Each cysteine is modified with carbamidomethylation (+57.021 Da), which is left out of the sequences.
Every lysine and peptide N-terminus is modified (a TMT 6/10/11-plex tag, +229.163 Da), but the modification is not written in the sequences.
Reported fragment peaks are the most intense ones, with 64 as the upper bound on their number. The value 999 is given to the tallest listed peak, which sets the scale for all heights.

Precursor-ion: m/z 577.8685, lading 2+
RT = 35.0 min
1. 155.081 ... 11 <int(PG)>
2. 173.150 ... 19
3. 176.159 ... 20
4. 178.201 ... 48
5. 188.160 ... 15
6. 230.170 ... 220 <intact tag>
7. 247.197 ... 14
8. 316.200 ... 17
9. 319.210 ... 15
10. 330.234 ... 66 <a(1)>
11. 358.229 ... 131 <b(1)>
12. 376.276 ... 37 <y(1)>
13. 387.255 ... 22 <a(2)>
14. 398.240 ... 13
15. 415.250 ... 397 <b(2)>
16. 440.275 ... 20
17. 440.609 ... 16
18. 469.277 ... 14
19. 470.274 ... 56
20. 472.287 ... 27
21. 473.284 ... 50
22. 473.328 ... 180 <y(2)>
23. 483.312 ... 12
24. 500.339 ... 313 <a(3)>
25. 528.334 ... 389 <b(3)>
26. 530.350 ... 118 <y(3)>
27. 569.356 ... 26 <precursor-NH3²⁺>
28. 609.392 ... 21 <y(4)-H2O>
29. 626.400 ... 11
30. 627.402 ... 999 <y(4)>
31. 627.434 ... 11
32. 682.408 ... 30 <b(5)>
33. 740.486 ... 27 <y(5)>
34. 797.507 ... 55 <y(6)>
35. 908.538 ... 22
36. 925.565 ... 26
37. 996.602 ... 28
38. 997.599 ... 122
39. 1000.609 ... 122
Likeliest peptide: QGIPGPK (leaning) / QGLPGPK (doubtful)
The I/L forms fit the peaks equally well.

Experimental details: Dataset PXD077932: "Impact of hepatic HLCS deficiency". The sample under study is from Mus musculus. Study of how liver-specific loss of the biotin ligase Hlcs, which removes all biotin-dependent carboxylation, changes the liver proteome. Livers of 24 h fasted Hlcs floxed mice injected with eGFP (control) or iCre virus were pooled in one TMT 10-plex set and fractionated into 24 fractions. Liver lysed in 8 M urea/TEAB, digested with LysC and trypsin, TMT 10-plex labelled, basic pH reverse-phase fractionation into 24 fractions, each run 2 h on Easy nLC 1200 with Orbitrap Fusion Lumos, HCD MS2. Experimental condition: run type: fraction series; material: liver; genotype: Hlcs floxed; time: 24 h fasted; tmt mix: eGFP-injected control and iCre-injected Hlcs liver knockout; fraction: 5. The proteins were cleaved with trypsin. These are HCD spectra acquired on Orbitrap Fusion Lumos.